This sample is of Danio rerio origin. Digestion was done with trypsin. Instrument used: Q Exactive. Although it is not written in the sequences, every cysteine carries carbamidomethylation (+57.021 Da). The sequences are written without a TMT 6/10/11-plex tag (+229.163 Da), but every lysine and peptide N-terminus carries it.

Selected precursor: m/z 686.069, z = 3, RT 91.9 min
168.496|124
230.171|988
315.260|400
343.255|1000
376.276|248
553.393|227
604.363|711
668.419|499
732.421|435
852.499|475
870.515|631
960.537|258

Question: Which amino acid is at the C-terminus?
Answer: Residue: lysine (K).

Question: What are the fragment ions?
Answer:
mz,ion
230.171,tag ion
315.260,a1
343.255,b1
376.276,y1
553.393,b3
604.363,y3
668.419,b4
732.421,y4
852.499,b6-H2O
870.515,b6
960.537,y6

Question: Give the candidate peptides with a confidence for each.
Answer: {"IPLDTTLLDLQNNK": "99%"}

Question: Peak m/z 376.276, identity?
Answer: m/z 376.276 = y1; the last residue (K), charge 1+.

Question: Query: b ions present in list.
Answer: b1, b3, b4 and b6.

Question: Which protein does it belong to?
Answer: Decorin (dcn, Q803T1), residues 91 to 104.

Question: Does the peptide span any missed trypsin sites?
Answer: No.